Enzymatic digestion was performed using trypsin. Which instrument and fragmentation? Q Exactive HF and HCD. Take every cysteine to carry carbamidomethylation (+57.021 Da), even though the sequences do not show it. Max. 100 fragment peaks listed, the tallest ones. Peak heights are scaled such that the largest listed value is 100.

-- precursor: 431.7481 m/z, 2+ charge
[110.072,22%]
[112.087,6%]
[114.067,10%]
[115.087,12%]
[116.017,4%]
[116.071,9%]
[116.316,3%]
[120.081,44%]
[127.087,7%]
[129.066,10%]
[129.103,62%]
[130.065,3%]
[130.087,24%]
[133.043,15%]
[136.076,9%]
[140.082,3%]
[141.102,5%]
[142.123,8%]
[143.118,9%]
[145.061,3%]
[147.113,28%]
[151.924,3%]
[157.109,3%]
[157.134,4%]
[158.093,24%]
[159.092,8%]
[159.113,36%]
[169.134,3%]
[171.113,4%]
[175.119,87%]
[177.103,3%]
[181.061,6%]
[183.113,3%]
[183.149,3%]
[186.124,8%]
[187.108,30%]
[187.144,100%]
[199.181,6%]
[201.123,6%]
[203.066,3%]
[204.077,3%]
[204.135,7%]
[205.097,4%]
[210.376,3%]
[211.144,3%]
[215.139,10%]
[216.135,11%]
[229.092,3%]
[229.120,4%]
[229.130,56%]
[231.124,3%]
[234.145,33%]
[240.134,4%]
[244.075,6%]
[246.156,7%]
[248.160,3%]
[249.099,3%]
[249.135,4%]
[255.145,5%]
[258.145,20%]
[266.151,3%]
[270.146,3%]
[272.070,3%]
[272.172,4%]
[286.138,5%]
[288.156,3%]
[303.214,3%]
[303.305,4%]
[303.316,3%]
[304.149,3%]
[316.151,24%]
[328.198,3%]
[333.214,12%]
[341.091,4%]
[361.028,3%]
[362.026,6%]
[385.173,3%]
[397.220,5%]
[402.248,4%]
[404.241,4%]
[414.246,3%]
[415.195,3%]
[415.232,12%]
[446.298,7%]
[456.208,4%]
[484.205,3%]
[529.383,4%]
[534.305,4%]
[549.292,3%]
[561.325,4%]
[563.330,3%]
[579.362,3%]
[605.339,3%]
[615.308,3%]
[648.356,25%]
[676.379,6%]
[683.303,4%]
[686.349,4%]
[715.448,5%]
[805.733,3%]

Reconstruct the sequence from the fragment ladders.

At charge 2+, a precursor m/z of 431.7481 gives a neutral mass of 861.482 Da.

We read the y series from the C-terminus, starting from water plus a proton (19.018):
y1 147.113: +128.095 = K
y2 234.145: +87.032 = S
y3 333.214: +99.069 = V
y4 446.298: +113.084 = L/I
y5 561.325: +115.027 = D
y6 648.356: +87.031 = S
Intact peptide (MH+) less the final y ion: 214.13 = a gap that fits L/I + T (order open)

From these steps alone: (214.13 Da)SDLVSK. Mass does not tell L from I, so L stands for either.

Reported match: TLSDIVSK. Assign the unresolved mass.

214.13 Da is TL, whose residues add up to 214.132.
Total: 861.481 Da calculated, 861.482 Da from the precursor.

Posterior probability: 99%
Assigned peaks: 129.10 is y(1)-H2O | 130.09 is y(1)-NH3 | 147.11 is y(1) | 187.14 is a(2) | 215.14 is b(2) | 216.14 is y(2)-H2O | 234.15 is y(2) | 316.15 is int LSD | 333.21 is y(3) | 446.30 is y(4) | 561.33 is y(5) | 648.36 is y(6)